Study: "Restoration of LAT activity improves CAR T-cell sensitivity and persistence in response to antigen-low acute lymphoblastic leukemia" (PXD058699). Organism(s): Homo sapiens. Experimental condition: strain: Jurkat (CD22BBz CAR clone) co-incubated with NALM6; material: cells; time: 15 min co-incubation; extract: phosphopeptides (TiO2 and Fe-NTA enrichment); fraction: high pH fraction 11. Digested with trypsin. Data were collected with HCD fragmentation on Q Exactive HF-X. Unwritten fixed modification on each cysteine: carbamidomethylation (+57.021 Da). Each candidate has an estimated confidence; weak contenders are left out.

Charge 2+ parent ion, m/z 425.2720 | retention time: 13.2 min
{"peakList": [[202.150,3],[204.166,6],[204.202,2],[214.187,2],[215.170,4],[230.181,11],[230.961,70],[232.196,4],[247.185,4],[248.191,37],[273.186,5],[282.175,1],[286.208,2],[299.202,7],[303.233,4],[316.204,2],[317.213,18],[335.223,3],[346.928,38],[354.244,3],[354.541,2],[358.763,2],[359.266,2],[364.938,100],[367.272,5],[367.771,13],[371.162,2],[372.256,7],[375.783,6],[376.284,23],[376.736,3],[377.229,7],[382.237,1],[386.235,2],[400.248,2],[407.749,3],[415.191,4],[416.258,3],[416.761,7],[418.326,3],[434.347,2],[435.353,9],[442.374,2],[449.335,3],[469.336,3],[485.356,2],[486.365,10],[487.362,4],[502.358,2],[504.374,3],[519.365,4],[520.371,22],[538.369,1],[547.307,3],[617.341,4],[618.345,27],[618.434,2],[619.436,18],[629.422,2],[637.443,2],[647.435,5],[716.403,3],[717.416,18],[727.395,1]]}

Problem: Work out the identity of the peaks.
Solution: a2 (204.202), b2-H2O (214.187), b2-NH3 (215.170), y2-H2O (230.181), b2 (232.196), y2 (248.191), b3-NH3 (286.208), b3 (303.233), y3-H3PO4 (317.213), int(AK(+4)S(ph)) (371.162), prec-H3PO4^2 (376.284), y3 (415.191), prec-NH3^2 (416.761), b4-NH3 (418.326), b4 (435.353), y4-H3PO4 (449.335), b5-H3PO4 (504.374), y5-H3PO4 (520.371), y4 (547.307), y5 (618.345), y6-H3PO4 (619.436), y6 (717.416)

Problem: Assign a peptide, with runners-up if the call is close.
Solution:
* K(+4)VAK(+4)S(ph)PK(+4), probability 99%

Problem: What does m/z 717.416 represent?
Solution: The signal at m/z 717.416 is annotated y6: the last 6 residues (VAKSPK), charge 1+.

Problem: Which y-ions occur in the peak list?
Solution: y2, y3, y4, y5 and y6.

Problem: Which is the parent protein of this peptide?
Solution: Histone H1.5 (H1-5, P16401), residues 169 to 175 (other genes whose proteins hold it: 1).